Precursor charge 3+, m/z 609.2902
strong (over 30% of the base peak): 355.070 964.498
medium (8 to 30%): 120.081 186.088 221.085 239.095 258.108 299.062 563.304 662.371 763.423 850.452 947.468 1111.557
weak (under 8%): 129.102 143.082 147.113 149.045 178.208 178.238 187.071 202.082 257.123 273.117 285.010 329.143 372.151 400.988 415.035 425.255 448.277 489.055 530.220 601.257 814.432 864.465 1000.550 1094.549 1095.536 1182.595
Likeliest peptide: (carb)-AAADASNAFNSTVDSTLK (0.80); else something unlisted (0.20)
Neutral mass: 1824.849 Da
Fragment matches:
120.08  immonium F
129.10  y1-H2O
143.08  int. AA
147.11  y1
186.09  b2
187.07  int. AD
202.08  int. SN
257.12  b3
258.11  int. AAD
273.12  int. ASN
329.14  int. AADA
372.15  b4
448.28  y4
530.22  b6
563.30  y5
662.37  y6
763.42  y7
850.45  y8
947.47  y9-NH3
964.50  y9
1094.55  y10-NH3
1111.56  y10
1182.60  y11

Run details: Organisms in this study: Spodoptera frugiperda and Trichoplusia ni. Experimental condition: strain: High Five; material: cells; extract: tryptic peptides, high pH reversed-phase prefractionated; method: MaxQuant Andromeda peak list, HCD FTMS. The sample was digested using trypsin. Fragment m/z values are singly charged equivalents where a charge could be assigned, and as recorded otherwise.